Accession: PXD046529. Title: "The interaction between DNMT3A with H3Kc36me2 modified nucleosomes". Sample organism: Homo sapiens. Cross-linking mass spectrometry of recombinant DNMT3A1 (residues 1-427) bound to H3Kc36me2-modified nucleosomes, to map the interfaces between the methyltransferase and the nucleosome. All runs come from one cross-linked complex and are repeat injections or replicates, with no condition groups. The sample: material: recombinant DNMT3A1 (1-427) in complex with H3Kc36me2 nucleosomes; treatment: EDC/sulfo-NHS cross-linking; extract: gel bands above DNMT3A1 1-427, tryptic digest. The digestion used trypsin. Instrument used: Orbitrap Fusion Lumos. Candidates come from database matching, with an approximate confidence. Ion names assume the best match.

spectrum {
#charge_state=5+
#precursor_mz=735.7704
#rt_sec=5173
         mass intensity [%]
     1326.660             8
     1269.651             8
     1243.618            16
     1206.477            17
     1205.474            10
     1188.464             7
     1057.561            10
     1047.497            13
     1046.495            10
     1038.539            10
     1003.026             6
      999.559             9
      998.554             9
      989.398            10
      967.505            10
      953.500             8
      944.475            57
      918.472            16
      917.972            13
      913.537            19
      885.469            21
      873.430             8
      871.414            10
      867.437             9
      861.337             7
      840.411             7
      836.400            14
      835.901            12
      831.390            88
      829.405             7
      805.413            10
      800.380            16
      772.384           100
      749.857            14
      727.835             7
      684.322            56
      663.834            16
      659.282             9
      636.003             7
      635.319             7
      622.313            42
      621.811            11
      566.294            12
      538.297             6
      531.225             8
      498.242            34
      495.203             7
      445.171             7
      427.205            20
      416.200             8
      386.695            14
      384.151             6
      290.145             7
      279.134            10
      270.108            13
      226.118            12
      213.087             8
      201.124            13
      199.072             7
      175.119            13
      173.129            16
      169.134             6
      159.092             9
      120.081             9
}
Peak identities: 120.081 (immonium F), 159.092 (immonium W), 173.129 (a2), 175.119 (y1), 201.124 (b2), 213.087 (PD internal), 226.118 (PQ internal), 270.108 (DGP internal), 290.145 (y2), 416.200 (y6(2+)), 427.205 (y3), 498.242 (y4), 538.297 (a5), 566.294 (b5), 635.319 (y10(2+)), 663.834 (y11(2+)), 684.322 (y5), 749.857 (y13(2+)), 800.380 (y14(2+)), 805.413 (b13(2+)), 831.390 (y6), 835.901 (y15(2+)), 836.400 (y15(2+)+i), 871.414 (y16(2+)), 873.430 (b24(3+)), 917.972 (b15(2+)), 918.472 (b15(2+)+i), 944.475 (y7), 967.505 (b16(2+)), 1003.026 (b17(2+)), 1038.539 (b18(2+)), 1057.561 (y8), 1243.618 (b23-NH3(2+)), 1326.660 (y11)
Candidate sequences: {"VTVEHPDKLEEK(+57.02)FPQVAATGDGPDIIFWAHDR": 0.25, "VTVEHPDK(+57.02)LEEKFPQVAATGDGPDIIFWAHDR": 0.25, "VTVEHPDKLEE(+57.02)KFPQVAATGDGPDIIFWAHDR": 0.10, "VTVEHPD(+57.02)KLEEKFPQVAATGDGPDIIFWAHDR": 0.10}
Too few site-determining ions to place the modification firmly.
Precursor neutral mass: 3673.816 Da